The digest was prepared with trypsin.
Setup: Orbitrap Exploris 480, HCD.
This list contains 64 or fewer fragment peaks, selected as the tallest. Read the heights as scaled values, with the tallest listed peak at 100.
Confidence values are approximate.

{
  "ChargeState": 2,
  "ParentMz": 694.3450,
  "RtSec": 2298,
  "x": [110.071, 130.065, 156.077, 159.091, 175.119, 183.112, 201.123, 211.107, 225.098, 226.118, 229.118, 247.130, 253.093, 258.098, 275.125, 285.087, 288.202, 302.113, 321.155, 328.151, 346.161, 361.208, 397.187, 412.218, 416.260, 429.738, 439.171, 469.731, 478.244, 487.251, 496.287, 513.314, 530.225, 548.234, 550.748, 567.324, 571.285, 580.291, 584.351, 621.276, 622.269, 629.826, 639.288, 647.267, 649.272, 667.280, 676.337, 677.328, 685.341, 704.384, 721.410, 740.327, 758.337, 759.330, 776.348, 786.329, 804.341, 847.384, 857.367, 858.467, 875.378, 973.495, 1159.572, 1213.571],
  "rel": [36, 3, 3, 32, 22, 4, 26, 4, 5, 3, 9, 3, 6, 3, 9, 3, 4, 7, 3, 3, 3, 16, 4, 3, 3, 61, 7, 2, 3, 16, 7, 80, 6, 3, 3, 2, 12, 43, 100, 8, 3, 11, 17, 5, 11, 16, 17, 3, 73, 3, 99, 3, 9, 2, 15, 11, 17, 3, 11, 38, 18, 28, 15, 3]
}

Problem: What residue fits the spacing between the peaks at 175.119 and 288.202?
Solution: Gap 113.083: leucine or isoleucine (L/I), residue mass 113.084.

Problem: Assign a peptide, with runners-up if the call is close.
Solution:
  EVWDHHAPQLR 99%

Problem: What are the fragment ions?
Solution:
- y1, 175.119
- y2, 288.202
- y3, 416.260
- y4, 513.314
- y5, 584.351
- y6, 721.410
- y6^2+, 361.208
- y7, 858.467
- y7^2+, 429.738
- y8, 973.495
- y8^2+, 487.251
- y9, 1159.572
- y9^2+, 580.291
- y10^2+, 629.826
- b2, 229.118
- b4, 530.225
- b5, 667.280
- b6, 804.341
- b7, 875.378
- b9^2+, 550.748
- b10, 1213.571
- y4-NH3, 496.287
- y5-NH3, 567.324
- y6-NH3, 704.384
- y8-H2O^2+, 478.244
- y9-H2O^2+, 571.285
- b2-H2O, 211.107
- b3-H2O, 397.187
- b5-H2O, 649.272
- b6-H2O, 786.329
- b7-H2O, 857.367
- a2, 201.123
- a5, 639.288
- a6, 776.348
- a7, 847.384
- precursor-H2O^2+, 685.341
- internal DH-CO, 225.098
- internal PQ, 226.118
- internal HH-CO, 247.130
- internal DH, 253.093
- internal HH, 275.125
- internal WD, 302.113
- internal HHA, 346.161
- internal WDH, 439.171
- imm(H), 110.071
- imm(W), 159.091

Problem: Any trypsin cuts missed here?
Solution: None.

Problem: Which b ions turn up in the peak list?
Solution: b2, b4, b5, b6, b7, b9 and b10.